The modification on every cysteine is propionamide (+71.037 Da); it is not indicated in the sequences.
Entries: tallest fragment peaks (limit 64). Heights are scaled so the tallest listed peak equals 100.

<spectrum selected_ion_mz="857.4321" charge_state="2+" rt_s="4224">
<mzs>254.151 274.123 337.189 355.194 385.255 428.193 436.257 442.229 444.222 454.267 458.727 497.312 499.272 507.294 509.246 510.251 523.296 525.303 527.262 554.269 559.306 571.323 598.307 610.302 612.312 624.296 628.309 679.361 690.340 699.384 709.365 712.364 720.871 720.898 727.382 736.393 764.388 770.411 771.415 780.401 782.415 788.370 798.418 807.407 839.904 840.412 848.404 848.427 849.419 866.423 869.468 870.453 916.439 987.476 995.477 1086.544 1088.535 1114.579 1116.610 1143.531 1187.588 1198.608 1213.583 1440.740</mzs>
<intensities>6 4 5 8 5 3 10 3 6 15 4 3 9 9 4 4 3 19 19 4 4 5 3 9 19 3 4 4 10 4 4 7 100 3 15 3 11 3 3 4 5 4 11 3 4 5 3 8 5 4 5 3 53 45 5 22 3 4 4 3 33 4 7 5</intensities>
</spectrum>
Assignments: 385.255 is y3 +PIR, 559.306 is y4 +C, 690.340 is y5 +M, 916.439 is y7 +PE, 458.727 is y7^2, 987.476 is y8 +A, 1086.544 is y9 +V, 1187.588 is y10 +T, 1440.740 is y13 +PGV, 720.871 is y13^2, 764.388 is y14^2 +S, 274.123 is b2 +WS, 428.193 is b4 +PG, 527.262 is b5 +V, 628.309 is b6 +T, 727.382 is b7 +V, 798.418 is b8 +A, 712.364 is y13-NH3^2, 509.246 is b5-H2O, 610.302 is b6-H2O, 709.365 is b7-H2O, 780.401 is b8-H2O, 699.384 is a7, 848.427 is p-H2O^2, 254.151 is PGV internal, 454.267 is PGVTV internal, 525.303 is PGVTVA internal
Putative peptide: WSPGVTVAPEMCPIR [99%]
PTMs: only the fixed ones; Theoretical neutral mass: 1712.8378 Da; Precursor error: +6.9 ppm; Explained intensity: 71%; Bonds covered: 10 of 14; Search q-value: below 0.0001; Protein: Fibrillin-1 (FBN1, P35555); Residues: 366-380; Measured neutral mass: 1712.850 Da; Peptide ends: one end was not made by the enzyme; Residues the ladder does not order: P3-G4, P9-E10, P13-R15

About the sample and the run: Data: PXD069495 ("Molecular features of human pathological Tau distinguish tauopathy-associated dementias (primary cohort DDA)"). Material from Homo sapiens was analysed. Experimental condition: material: cerebral cortex; clinical group: Alzheimer disease; extract: sarkosyl-insoluble fraction. Proteins were proteolysed with trypsin. Instrument | timsTOF Pro.